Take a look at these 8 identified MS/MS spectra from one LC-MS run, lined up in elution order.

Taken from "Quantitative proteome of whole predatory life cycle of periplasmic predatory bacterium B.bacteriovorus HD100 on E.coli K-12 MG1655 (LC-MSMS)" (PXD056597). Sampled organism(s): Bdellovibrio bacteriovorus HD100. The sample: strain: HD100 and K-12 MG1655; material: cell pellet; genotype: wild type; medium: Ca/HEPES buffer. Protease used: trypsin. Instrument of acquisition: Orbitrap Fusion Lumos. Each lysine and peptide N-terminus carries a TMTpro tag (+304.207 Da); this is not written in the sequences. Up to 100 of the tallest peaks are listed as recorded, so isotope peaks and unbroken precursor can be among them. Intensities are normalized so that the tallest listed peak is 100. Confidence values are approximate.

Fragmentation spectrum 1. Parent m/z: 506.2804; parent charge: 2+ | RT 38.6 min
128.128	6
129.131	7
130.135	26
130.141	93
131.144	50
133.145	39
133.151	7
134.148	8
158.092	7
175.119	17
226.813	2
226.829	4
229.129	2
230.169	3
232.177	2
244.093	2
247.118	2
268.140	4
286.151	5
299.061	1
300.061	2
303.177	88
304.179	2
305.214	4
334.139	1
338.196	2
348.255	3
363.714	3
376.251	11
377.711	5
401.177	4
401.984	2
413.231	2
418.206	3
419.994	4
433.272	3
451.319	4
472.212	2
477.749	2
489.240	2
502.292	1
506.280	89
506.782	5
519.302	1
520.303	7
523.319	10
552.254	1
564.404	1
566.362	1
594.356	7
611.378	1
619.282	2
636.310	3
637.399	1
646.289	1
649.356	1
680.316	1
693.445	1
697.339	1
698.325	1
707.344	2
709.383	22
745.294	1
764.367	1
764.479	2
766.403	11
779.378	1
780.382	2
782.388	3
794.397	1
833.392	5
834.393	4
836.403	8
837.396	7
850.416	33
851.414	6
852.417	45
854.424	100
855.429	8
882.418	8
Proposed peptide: AFADGAR (prob. 99%)
Molecular formula: C38[13C]7H71N11[15N]2O13
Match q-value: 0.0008
Source protein: Subtilisin-like serine protease (Bd2321, Q6MKR4)
Protein positions: 347-353
Assigned peaks:
reporter ion: 128.128
reporter ion: 129.131
reporter ion: 130.135
reporter ion: 130.141
reporter ion: 131.144
reporter ion: 133.145
reporter ion: 133.151
reporter ion: 134.148
y1-NH3+: 158.092
y1+: 175.119
y2-NH3+: 229.129
internal ADG: 244.093
y3-NH3+: 286.151
y3+: 303.177
y3+ isotope: 304.179
whole tag: 305.214
internal FAD: 334.139
a1+: 348.255
b1+: 376.251
y4-NH3+: 401.177
y4+: 418.206
y5-NH3+: 472.212
y5+: 489.240
parent++: 506.280
parent++ isotope: 506.782
b2+: 523.319
a3+: 566.362
b3+: 594.356
y6-NH3+: 619.282
y6+: 636.310
b4+: 709.383
b5+: 766.403

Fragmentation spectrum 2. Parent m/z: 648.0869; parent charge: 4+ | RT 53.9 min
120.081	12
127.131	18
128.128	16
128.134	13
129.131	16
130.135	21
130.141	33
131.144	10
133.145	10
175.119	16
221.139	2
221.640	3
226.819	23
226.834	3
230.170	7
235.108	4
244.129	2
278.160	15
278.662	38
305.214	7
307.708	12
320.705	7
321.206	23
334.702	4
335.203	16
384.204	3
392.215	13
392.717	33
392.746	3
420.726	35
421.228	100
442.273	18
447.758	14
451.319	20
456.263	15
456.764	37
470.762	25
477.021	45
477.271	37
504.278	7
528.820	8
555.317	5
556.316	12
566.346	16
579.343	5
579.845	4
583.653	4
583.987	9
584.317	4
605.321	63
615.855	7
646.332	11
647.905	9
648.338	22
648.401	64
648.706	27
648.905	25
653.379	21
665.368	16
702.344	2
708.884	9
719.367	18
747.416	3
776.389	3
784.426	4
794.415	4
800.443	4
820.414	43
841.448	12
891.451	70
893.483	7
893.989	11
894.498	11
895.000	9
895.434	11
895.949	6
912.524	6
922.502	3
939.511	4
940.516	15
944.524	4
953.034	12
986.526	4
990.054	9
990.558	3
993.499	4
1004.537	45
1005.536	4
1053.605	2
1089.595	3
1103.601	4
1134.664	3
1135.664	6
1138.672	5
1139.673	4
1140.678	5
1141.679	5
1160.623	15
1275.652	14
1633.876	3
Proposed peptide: GKDFTGDSNGSDFSDK (prob. 90%)
Molecular formula: C93[13C]21H176N22[15N]6O39
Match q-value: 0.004
Source protein: Serine protease, subtilase family (Bd2269, Q6MKV8)
Protein positions: 180-195
Assigned peaks:
imm. F: 120.081
reporter ion: 127.131
reporter ion: 128.128
reporter ion: 128.134
reporter ion: 129.131
reporter ion: 130.135
reporter ion: 130.141
reporter ion: 131.144
reporter ion: 133.145
whole tag: 305.214
y4-NH3++: 392.215
y1+: 451.319
b4++: 528.820
y2+: 566.346
b5++: 579.343
b5++ isotope: 579.845
y3+: 653.379
b7++: 665.368
b8++: 708.884
b10++: 794.415
y4+: 800.443
Likely also present: HNIDGVIATNTTLDR, charge 3, m/z 648.69; its peaks: y1+ 175.119, y4+ 504.278, b2+ 556.316, y5+ 605.321, y6+ 719.367, b4+ 784.426, y7+ 820.414, b5+ 841.448, y8+ 891.451, b6+ 940.516, y9+ 1004.537, b7+ 1053.605, y10+ 1103.601, y11+ 1160.623, y12+ 1275.652

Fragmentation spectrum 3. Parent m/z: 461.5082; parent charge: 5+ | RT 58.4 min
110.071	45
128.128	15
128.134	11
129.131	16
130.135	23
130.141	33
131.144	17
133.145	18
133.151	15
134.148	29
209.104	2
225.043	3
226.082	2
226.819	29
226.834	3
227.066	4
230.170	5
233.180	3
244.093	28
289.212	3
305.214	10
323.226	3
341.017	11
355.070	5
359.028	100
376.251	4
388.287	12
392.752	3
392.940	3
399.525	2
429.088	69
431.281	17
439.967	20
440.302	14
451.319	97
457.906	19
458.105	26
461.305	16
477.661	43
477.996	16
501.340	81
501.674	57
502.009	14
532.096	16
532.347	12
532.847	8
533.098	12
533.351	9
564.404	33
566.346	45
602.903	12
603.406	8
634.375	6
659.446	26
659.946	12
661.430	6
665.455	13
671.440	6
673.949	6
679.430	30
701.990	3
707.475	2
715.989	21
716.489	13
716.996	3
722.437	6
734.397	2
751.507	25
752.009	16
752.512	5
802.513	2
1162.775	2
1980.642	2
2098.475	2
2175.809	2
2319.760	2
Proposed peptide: RKPTIIIAHTLK (prob. 99%)
Molecular formula: C88[13C]21H190N22[15N]6O24
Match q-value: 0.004
Source protein: Pyruvate dehydrogenase E1 component (ace, Q6MQR6)
Protein positions: 340-351
Assigned peaks:
imm. H: 110.071
reporter ion: 128.128
reporter ion: 128.134
reporter ion: 129.131
reporter ion: 130.135
reporter ion: 130.141
reporter ion: 131.144
reporter ion: 133.145
reporter ion: 133.151
reporter ion: 134.148
internal AH: 209.104
whole tag: 305.214
y4-H2O++: 392.752
b6+++: 439.967
b6+++ isotope: 440.302
y1+: 451.319
parent-H2O^5: 457.906
parent-NH3^5: 458.105
b7+++: 477.661
b7+++ isotope: 477.996
b8+++: 501.340
b8+++ isotope: 501.674
b8+++ 2nd isotope: 502.009
y2+: 564.404
b5++: 602.903
b5++ isotope: 603.406
b6++: 659.446
b6++ isotope: 659.946
y3+: 665.455
b7-NH3++: 707.475
b7++: 715.989
b7++ isotope: 716.489
b7++ 2nd isotope: 716.996
b8++: 751.507
b8++ isotope: 752.009
b8++ 2nd isotope: 752.512
y4+: 802.513

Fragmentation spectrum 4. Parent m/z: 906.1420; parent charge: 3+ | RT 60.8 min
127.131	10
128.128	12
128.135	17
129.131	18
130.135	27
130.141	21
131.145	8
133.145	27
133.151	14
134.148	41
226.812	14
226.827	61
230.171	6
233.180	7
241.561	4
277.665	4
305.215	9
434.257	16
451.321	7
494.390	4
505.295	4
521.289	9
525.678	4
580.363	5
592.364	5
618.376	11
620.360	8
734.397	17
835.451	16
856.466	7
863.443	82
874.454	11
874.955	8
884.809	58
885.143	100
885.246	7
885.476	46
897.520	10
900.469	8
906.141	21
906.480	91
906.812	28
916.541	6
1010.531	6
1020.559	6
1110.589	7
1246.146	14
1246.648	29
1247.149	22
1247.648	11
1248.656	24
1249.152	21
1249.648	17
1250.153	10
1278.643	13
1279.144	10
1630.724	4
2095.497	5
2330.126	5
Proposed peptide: EALQAVYARPNDDEM[+15.9949]IEK (prob. 90%)
Molecular formula: C105[13C]14H192N26[15N]4O39S
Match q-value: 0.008
Source protein: Uncharacterized protein (Bd0790, Q6MPQ7)
Protein positions: 63-80
Assigned peaks:
reporter ion: 127.131
reporter ion: 128.128
reporter ion: 128.135
reporter ion: 129.131
reporter ion: 130.135
reporter ion: 130.141
reporter ion: 131.145
reporter ion: 133.145
reporter ion: 133.151
reporter ion: 134.148
whole tag: 305.215
b1+: 434.257
y1+: 451.321
b2+: 505.295
y2+: 580.363
b3+: 618.376
b13++: 874.454
b13++ isotope: 874.955
parent-CH4SO+++: 884.809
parent-CH4SO+++ isotope: 885.143
parent-CH4SO+++ 2nd isotope: 885.476
parent-NH3+++: 900.469
parent+++: 906.141
b6+: 916.541
y6-CH4SO+: 1020.559

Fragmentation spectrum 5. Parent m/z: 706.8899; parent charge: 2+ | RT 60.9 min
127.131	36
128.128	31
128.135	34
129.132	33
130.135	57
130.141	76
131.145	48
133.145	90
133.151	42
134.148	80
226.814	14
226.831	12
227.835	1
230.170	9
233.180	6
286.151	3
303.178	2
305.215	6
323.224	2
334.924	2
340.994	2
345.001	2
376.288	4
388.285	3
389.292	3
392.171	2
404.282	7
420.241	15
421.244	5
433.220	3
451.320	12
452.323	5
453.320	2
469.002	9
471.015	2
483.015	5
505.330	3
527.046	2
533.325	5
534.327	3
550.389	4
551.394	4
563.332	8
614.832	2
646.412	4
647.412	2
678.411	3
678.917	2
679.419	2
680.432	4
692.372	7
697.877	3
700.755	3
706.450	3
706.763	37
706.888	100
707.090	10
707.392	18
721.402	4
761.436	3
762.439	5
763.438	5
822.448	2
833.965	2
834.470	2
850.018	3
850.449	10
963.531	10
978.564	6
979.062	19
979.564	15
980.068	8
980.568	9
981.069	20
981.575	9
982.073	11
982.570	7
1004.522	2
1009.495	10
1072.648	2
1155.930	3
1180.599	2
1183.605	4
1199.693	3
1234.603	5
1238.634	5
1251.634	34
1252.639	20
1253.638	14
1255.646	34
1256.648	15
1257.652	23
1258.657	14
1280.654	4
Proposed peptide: VTSEELFQR (prob. 99%)
Molecular formula: C56[13C]7H102N14[15N]2O20
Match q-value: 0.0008
Source protein: Glutamate-1-semialdehyde 2,1-aminomutase (hemL, Q6MHT9)
Protein positions: 4-12
Assigned peaks:
reporter ion: 127.131
reporter ion: 128.128
reporter ion: 128.135
reporter ion: 129.132
reporter ion: 130.135
reporter ion: 130.141
reporter ion: 131.145
reporter ion: 133.145
reporter ion: 133.151
reporter ion: 134.148
y2-NH3+: 286.151
y2+: 303.178
whole tag: 305.215
a1+: 376.288
b1+: 404.282
y3-NH3+: 433.220
b2+: 505.330
y4+: 563.332
y5+: 692.372
parent-H2O++: 697.877
parent++: 706.888
parent++ isotope: 707.392
b4+: 721.402
a5+: 822.448
b5+: 850.449
b6+: 963.531
y8+: 1009.495

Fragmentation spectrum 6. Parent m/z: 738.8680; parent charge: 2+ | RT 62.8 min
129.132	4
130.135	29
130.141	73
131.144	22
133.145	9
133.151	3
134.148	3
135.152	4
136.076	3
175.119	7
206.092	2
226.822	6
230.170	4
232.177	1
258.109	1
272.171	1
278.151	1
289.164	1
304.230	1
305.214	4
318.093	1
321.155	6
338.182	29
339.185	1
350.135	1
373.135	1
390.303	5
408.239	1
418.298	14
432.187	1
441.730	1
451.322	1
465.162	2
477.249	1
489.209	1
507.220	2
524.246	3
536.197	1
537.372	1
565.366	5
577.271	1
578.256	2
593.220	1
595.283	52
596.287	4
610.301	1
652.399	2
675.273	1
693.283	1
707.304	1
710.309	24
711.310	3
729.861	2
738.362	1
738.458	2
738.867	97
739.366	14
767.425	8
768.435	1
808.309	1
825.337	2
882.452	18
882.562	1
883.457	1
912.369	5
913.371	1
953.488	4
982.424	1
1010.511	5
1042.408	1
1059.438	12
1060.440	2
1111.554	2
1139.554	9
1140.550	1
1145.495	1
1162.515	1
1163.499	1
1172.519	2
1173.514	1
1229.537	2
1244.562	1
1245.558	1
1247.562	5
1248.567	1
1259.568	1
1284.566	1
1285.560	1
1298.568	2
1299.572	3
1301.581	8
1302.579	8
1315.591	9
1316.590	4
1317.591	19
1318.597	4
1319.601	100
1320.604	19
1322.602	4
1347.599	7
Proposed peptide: LFSDDAGEYR (prob. 99%)
Molecular formula: C59[13C]7H98N14[15N]2O22
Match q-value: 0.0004
Source protein: Uncharacterized protein (Bd3355, Q6MI24)
Protein positions: 639-648
Assigned peaks:
reporter ion: 129.132
reporter ion: 130.135
reporter ion: 130.141
reporter ion: 131.144
reporter ion: 133.145
reporter ion: 133.151
reporter ion: 134.148
reporter ion: 135.152
imm. Y: 136.076
y1+: 175.119
internal AGE: 258.109
whole tag: 305.214
internal SDD: 318.093
y2-NH3+: 321.155
y2+: 338.182
y2+ isotope: 339.185
internal FSD: 350.135
internal DAGE: 373.135
a1+: 390.303
b1+: 418.298
internal FSDD: 465.162
y4-NH3+: 507.220
y4+: 524.246
a2+: 537.372
b2+: 565.366
y5-H2O+: 577.271
y5-NH3+: 578.256
y5+: 595.283
y5+ isotope: 596.287
b3+: 652.399
y6-NH3+: 693.283
y6+: 710.309
y6+ isotope: 711.310
parent-H2O++: 729.861
parent++: 738.867
parent++ isotope: 739.366
b4+: 767.425
b4+ isotope: 768.435
y7-NH3+: 808.309
y7+: 825.337
b5+: 882.452
b5+ isotope: 883.457
y8+: 912.369
y8+ isotope: 913.371
b6+: 953.488
b7+: 1010.511
y9-NH3+: 1042.408
y9+: 1059.438
y9+ isotope: 1060.440
a8+: 1111.554
b8+: 1139.554
b8+ isotope: 1140.550

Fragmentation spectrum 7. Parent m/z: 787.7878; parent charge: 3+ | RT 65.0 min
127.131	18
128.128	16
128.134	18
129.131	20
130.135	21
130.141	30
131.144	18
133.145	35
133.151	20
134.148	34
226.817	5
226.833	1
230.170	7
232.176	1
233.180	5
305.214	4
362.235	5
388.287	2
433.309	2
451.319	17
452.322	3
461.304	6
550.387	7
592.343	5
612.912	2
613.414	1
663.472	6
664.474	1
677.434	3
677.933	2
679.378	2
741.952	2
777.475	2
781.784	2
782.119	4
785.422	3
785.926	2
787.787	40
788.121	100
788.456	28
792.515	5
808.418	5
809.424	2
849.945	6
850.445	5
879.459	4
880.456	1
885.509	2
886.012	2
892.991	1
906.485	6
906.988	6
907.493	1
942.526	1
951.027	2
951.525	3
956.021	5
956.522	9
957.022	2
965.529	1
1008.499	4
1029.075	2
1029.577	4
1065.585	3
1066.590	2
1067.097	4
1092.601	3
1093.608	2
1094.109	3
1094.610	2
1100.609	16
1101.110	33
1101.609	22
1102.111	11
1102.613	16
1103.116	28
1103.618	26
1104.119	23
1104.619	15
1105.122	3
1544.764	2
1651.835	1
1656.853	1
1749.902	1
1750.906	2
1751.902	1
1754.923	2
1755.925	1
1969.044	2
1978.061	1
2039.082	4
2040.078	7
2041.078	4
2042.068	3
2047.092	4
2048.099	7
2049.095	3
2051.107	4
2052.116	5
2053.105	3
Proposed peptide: GVMSEAEEKELVK (prob. 99%)
Molecular formula: C85[13C]21H180N18[15N]6O32S
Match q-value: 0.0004
Source protein: Glutamine--fructose-6-phosphate aminotransferase [isomerizing] (glmS, Q6MHW0)
Protein positions: 443-455
Assigned peaks:
reporter ion: 127.131
reporter ion: 128.128
reporter ion: 128.134
reporter ion: 129.131
reporter ion: 130.135
reporter ion: 130.141
reporter ion: 131.144
reporter ion: 133.145
reporter ion: 133.151
reporter ion: 134.148
whole tag: 305.214
b1+: 362.235
a2+: 433.309
y1+: 451.319
y1+ isotope: 452.322
b2+: 461.304
y2+: 550.387
b3+: 592.343
y5++: 612.912
y5++ isotope: 613.414
y3+: 663.472
y3+ isotope: 664.474
y6++: 677.434
y6++ isotope: 677.933
b4+: 679.378
y7++: 741.952
y8++: 777.475
parent-H2O+++: 781.784
parent-NH3+++: 782.119
b9++: 785.422
b9++ isotope: 785.926
parent+++: 787.787
parent+++ isotope: 788.121
parent+++ 2nd isotope: 788.456
y4+: 792.515
b5+: 808.418
b5+ isotope: 809.424
b10++: 849.945
b10++ isotope: 850.445
b6+: 879.459
b6+ isotope: 880.456
y10++: 885.509
y10++ isotope: 886.012
b11++: 906.485
b11++ isotope: 906.988
b11++ 2nd isotope: 907.493
y11++: 951.027
y11++ isotope: 951.525
b12++: 956.021
b12++ isotope: 956.522
b12++ 2nd isotope: 957.022
b7+: 1008.499

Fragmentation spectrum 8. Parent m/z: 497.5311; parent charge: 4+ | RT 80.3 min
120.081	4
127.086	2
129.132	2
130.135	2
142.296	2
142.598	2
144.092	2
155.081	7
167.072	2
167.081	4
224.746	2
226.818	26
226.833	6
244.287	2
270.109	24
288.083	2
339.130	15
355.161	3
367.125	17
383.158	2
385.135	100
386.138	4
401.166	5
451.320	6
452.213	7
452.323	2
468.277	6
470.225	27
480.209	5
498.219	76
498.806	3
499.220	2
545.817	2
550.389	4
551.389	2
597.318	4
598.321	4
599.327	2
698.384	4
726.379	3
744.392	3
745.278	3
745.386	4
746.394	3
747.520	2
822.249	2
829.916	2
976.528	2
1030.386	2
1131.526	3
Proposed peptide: YEFPGDDIPVVK (prob. 90%)
Molecular formula: C81[13C]14H145N15[15N]4O26
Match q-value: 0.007
Source protein: Elongation factor Tu (tuf, Q6MJ00)
Protein positions: 161-172
Assigned peaks:
imm. F: 120.081
reporter ion: 129.132
reporter ion: 130.135
y1+: 451.320
y1+ isotope: 452.323
b1+: 468.277
y2+: 550.389
y2+ isotope: 551.389
b2+: 597.318
b3-H2O+: 726.379
b3+: 744.392